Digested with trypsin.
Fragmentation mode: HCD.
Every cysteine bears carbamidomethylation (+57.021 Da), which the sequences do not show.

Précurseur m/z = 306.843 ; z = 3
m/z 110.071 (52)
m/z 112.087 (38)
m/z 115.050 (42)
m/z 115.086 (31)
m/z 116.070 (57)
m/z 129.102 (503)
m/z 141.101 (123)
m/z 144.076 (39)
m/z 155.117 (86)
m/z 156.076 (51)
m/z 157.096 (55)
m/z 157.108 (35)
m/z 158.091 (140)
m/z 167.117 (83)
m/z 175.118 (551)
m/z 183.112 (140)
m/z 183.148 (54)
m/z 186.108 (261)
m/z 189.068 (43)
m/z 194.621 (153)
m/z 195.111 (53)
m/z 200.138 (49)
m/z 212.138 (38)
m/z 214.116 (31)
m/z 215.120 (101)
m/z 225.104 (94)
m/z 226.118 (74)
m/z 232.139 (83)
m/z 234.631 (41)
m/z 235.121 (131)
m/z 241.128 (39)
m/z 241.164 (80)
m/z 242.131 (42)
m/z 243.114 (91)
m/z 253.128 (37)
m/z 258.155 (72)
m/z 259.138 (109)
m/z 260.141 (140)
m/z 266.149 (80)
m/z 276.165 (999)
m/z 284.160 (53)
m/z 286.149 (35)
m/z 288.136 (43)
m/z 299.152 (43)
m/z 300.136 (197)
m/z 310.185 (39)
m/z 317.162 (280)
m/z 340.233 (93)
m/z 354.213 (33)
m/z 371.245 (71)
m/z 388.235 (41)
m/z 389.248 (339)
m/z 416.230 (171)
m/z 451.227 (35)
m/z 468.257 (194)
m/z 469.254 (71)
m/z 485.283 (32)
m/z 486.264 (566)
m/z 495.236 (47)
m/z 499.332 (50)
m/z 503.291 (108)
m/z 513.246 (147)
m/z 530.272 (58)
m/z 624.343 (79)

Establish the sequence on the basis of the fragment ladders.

Precursor record: m/z 306.843 | charge 3+ | neutral mass 917.507 Da.

y ladder from the C-terminus, baseline water + proton = 19.018:
y1 175.118: +156.100 = R
y2 276.165: +101.047 = T
y3 389.248: +113.083 = L/I
y4 503.291: +114.043 = N
Delta (MH+ - last y): 415.22 = a stretch of undetermined residues

b series, reading in from the N-terminus, initial value a proton (1.007):
b2 260.141: +259.134 = a gap (could be K + M, in either order)
b3 317.162: +57.021 = G
b4 416.230: +99.068 = V
b5 530.272: +114.042 = N
Last b ion to whole peptide (MH+, less water): 370.23 = a stretch of undetermined residues

These singly charged ions give only part of the sequence: <gap 259.134>GVNLTR. Read L as L or I.

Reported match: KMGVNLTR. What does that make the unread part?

259.134: KM, 259.135 by calculation
The whole peptide comes to 917.512 Da, against 917.507 measured.

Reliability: 0.99
Peak annotations: 175.118 y1; 276.165 y2; 389.248 y3; 503.291 y4; 260.141 b2; 317.162 b3; 416.230 b4; 530.272 b5; 157.108 y1-18; 158.091 y1-17; 258.155 y2-18; 259.138 y2-17; 485.283 y4-18; 486.264 y4-17; 242.131 b2-18; 243.114 b2-17; 299.152 b3-18; 300.136 b3-17; 513.246 b5-17; 388.235 a4; 129.102 internal-GV-28; 157.096 internal-GV; 189.068 internal-MG; 214.116 internal-VN; 288.136 internal-MGV; 112.087 R-17 immonium